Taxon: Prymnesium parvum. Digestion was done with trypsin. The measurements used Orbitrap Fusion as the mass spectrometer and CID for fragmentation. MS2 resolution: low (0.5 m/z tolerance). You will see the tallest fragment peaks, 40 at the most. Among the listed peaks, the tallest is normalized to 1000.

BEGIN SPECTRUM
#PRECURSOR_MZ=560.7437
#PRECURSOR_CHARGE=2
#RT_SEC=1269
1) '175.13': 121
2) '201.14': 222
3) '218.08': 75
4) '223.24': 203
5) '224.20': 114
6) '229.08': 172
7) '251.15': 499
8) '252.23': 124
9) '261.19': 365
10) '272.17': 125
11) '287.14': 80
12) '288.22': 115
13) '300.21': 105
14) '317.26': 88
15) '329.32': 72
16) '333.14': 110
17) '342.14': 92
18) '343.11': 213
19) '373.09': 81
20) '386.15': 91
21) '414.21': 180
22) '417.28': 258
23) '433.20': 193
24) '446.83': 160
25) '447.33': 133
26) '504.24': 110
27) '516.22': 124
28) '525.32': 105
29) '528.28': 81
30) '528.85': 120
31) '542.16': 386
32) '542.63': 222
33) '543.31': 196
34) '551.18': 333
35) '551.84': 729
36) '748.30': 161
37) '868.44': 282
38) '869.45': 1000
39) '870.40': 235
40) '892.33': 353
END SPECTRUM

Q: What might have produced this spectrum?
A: DLGSDEAGNSR (firm)

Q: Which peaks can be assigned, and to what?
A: 175.13 -> y(1), 201.14 -> a(2), 229.08 -> b(2), 317.26 -> y(6)^2, 373.09 -> b(4), 433.20 -> y(4), 446.83 -> y(9)^2, 504.24 -> y(5), 551.84 -> parent-18^2, 748.30 -> y(7), 892.33 -> y(9)